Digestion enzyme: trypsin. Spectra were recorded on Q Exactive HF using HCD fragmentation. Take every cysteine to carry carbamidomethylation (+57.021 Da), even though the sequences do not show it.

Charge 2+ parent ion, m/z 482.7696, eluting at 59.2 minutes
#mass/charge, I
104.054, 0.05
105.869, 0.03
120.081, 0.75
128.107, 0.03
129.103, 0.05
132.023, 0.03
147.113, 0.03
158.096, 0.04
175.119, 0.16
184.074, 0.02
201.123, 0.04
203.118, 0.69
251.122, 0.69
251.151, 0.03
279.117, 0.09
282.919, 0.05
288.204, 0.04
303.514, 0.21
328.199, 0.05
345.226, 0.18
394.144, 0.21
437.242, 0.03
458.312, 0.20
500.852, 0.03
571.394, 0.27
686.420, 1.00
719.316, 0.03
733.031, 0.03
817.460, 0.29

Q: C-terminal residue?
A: R, that is, arginine.

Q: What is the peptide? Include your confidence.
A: FMDLLGLR
How sure: 0.99
Alternative assignments: none close

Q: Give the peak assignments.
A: imm. M 104.054 | imm. F 120.081 | y1 175.119 | a2 251.122 | b2 279.117 | y2 288.204 | y3-NH3 328.199 | y3 345.226 | b3 394.144 | y4 458.312 | y5 571.394 | y6 686.420 | y7 817.460

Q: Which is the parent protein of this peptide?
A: Undecaprenyl-diphosphatase (uppP, A0ABT6TT93, Cohnella hashimotonis), residues 72 to 79.

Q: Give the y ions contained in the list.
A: y1, y2, y3, y4, y5, y6 and y7.